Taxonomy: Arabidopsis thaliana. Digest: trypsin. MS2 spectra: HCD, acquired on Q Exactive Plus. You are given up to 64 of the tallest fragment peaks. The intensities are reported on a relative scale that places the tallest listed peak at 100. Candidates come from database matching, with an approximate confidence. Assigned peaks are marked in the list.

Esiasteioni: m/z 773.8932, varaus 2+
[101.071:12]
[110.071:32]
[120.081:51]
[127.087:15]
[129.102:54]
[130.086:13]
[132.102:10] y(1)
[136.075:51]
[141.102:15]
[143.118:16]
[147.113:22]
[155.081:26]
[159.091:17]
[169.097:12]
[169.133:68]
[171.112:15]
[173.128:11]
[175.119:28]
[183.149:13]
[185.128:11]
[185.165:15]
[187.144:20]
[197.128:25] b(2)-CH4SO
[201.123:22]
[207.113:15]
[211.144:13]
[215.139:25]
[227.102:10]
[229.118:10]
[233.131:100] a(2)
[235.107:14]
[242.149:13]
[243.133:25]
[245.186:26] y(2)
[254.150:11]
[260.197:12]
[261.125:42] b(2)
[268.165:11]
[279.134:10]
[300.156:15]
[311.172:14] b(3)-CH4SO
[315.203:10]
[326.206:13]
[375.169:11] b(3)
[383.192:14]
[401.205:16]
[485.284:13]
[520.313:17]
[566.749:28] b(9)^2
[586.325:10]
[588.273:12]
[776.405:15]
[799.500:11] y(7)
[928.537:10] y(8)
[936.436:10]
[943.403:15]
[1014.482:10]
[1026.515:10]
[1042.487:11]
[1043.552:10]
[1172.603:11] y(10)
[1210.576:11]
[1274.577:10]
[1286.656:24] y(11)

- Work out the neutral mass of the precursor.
  That works out to 1545.772 Da: (m/z − 1.00728) × 2.

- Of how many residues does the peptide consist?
  Residue count: 13.

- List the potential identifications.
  {"M[Oxidation]LNEDELRDAVLL": 0.99}